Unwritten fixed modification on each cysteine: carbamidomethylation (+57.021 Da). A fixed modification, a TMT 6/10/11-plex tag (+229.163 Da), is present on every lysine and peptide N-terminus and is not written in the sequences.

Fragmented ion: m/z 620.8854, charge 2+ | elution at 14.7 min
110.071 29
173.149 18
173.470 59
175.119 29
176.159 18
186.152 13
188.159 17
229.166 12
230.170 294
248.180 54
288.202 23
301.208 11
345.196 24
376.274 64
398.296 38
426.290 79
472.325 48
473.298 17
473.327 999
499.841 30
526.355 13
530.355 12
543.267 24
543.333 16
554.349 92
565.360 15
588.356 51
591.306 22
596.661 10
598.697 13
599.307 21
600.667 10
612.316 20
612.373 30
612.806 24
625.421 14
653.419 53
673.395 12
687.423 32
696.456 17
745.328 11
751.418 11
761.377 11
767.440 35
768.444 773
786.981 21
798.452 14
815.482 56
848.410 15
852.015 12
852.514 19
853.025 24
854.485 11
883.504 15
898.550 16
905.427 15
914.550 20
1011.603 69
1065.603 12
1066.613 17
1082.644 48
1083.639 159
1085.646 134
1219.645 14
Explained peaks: 376.274 y_1 +K; 473.327 y_2 +P; 588.356 y_3 +D; 687.423 y_4 +V; 815.482 y_5 +Q; 914.550 y_6 +V; 426.290 b_2 +PV; 554.349 b_3 +Q; 653.419 b_4 +V; 768.444 b_5 +D; 798.452 y_5-NH3; 751.418 b_5-NH3; 398.296 a_2; 526.355 a_3; 625.421 a_4; 612.373 precursor-NH3++; 230.170 whole tag
Peptide call: PVQVDPK (99%)
Mass error: -2.4 ppm
Organism: Chaetomium thermophilum
Precursor neutral mass: 1239.756 Da
Residues whose order the peaks leave open: none

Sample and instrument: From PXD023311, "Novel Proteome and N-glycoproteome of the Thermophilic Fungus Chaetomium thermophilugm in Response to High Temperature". The analysed material came from Thermochaetoides thermophila. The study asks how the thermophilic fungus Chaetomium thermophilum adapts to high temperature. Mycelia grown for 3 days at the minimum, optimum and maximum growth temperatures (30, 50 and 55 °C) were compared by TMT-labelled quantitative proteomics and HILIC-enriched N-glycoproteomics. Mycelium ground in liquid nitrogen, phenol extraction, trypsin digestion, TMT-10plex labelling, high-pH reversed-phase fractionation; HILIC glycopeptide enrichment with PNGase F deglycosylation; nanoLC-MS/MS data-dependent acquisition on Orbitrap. Conditions of this sample: strain: CGMCC 3.17990; material: mycelium; medium: CCM medium; time: 3 days growth; temperature: 30, 50 and 55 °C mixed in one TMT set; fraction: 3. Proteins were digested with trypsin. Mass spectrometer: Q Exactive Plus. Fragmentation method: HCD.